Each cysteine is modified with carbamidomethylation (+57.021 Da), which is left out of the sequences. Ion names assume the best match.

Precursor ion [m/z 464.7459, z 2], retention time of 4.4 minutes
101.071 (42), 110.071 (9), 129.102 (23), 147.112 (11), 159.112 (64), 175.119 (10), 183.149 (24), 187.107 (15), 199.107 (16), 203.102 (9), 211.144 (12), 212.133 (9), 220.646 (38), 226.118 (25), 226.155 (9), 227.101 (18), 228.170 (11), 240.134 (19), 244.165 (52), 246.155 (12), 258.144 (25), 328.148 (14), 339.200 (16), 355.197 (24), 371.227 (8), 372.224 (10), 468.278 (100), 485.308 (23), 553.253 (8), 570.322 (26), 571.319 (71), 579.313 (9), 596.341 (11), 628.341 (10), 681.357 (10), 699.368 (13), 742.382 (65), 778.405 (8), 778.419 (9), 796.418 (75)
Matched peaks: 571.319 (y5); 742.382 (y7); 159.112 (a2); 226.118 (b3-H2O); 187.107 (b2); 246.155 (y2); 175.119 (y1)
Assignment: SVGNPVEAR
Certainty: 0.98
Alternative assignments: -
PTMs: none | Monoisotopic mass: 927.4774 Da | Mass error: -0.2 ppm | Cleavages seen: 4 of 8 | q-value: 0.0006 | Measured neutral mass: 927.477 Da | Stretches of unproven order: S1-V2, G3-N4, P5-E7

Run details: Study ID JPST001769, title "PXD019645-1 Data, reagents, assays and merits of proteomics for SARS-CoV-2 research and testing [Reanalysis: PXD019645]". Digestion: trypsin. For these measurements the instrument was Orbitrap Fusion Lumos.